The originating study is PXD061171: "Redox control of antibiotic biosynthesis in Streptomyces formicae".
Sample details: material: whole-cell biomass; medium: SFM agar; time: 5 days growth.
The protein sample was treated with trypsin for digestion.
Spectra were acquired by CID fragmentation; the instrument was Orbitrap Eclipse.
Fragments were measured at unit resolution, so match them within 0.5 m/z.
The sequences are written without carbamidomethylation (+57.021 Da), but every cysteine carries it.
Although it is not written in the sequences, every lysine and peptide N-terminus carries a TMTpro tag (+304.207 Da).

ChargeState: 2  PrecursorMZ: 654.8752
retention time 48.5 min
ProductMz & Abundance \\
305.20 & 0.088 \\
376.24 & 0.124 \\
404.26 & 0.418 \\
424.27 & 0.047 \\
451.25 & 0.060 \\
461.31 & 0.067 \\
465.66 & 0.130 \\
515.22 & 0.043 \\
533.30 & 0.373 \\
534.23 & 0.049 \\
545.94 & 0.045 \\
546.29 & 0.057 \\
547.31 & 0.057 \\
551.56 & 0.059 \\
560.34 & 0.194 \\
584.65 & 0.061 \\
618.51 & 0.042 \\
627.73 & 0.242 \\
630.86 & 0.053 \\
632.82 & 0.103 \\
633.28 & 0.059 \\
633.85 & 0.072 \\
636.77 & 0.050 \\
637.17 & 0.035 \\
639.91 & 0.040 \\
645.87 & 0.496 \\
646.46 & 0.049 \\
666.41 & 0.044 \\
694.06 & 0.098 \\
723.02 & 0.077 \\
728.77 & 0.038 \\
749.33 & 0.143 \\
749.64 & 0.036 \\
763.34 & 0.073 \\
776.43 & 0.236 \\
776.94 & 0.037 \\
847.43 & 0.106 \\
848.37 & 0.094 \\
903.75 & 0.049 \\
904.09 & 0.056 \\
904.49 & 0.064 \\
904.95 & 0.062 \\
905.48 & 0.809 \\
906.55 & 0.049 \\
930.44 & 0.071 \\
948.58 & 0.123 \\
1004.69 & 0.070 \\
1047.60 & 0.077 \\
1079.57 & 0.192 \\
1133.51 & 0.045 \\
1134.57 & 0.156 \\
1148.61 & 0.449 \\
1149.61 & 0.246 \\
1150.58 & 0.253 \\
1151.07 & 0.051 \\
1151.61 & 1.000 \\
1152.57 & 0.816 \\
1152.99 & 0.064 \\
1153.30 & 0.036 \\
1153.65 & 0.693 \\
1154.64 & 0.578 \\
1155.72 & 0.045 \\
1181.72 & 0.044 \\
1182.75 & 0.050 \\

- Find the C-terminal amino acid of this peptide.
  Arginine, symbol R.

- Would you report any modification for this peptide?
  No, none to report.

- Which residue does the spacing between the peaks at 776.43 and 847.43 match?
  The observed gap, 71.00, agrees with the residue mass of alanine (A), 71.04.

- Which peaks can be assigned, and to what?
  * 533.30 = y5
* 749.33 = y7
* 905.48 = y9
* 404.26 = b1
* 461.31 = b2
* 560.34 = b3
* 776.43 = b5
* 847.43 = b6
* 948.58 = b7
* 1047.60 = b8
* 1134.57 = b9
* 515.22 = y5-H2O
* 930.44 = b7-H2O
* 376.24 = a1
* 645.87 = prec-H2O++
* 534.23 = y5 isotope
* 906.55 = y9 isotope

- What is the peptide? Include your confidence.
  VGVSEATVSR
Confidence: 0.99
Alternatives: none close

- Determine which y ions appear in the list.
  y5, y7 and y9.

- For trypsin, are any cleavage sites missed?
  No.

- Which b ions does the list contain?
  b1, b2, b3, b5, b6, b7, b8 and b9.